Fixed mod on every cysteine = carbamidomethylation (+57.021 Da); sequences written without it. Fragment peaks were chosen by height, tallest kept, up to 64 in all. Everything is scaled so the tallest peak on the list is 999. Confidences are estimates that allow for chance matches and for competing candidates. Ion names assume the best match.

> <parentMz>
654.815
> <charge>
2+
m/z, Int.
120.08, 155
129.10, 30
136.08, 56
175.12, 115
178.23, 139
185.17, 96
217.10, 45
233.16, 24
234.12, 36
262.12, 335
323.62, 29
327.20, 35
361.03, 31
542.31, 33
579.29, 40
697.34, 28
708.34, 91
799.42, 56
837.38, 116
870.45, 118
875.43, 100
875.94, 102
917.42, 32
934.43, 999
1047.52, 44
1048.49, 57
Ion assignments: y1 (175.12) | y4 (579.29) | y5 (708.34) | y6 (837.38) | y7 (934.43) | y8 (1047.52) | b2 (262.12) | a2 (234.12) | immonium F (120.08)
First choice: FNLPEEFQER
Conf.: very strong, 99%
PTMs: none
Intensity explained: 66%
Bonds covered: 6 of 9
From protein: Sequestosome-1-like isoform X1 (LOC113496361, A0A7E5VT66)
Cleavage: one end was not made by the enzyme

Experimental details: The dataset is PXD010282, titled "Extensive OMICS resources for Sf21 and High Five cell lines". Species listed for the study: Spodoptera frugiperda and Trichoplusia ni. Conditions of this sample: strain: High Five; material: cells; extract: tryptic peptides, high pH reversed-phase prefractionated; method: MaxQuant Andromeda peak list, HCD FTMS. Proteolysis was carried out with trypsin. Fragment m/z values are singly charged equivalents where a charge could be assigned, and as recorded otherwise.